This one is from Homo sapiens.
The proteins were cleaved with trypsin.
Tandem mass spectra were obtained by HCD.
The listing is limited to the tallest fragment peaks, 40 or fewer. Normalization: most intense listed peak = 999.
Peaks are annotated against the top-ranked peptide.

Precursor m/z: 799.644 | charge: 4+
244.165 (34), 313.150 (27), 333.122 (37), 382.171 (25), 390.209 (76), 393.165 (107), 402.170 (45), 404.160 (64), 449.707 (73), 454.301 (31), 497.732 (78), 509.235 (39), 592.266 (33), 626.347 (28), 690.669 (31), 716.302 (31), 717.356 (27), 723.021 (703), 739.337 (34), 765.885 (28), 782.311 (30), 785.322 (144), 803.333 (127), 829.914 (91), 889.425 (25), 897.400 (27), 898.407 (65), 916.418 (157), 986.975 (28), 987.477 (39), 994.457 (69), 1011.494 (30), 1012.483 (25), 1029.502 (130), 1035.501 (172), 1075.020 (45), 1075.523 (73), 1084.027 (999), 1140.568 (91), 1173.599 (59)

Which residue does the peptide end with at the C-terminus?
R (arginine).

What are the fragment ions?
y3 +QSR 390.209, y5 +SD 592.266, y6 +F 739.337, y8 +SA 897.400, y9 +P 994.457, y9^2+ 497.732, y13^2+ 717.356, y14^2+ +P 765.885, y15^2+ +Q 829.914, y18^2+ +AQD 986.975, y19^2+ +P 1035.501, y19^3+ 690.669, y20^2+ +P 1084.027, y20^3+ 723.021, y21^2+ +L 1140.568, b3 +M[Oxidation]GQ 333.122, b4 +A 404.160, b7 +PSQ 716.302, b8 +S 803.333, b9 +L 916.418, b10 +L 1029.502, y10-H2O 1075.523, y20-H2O^2+ 1075.020, b8-H2O 785.322, b9-H2O 898.407, b10-H2O 1011.494, b10-NH3 1012.483, int(PSQ) 313.150, int(PPAQD) 509.235, int(PSQSLL) 626.347, y18^2+ iso1 987.477

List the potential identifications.
M[Oxidation]GQAPSQSLLPPAQDQPRSPVPSAFSDQSR (high)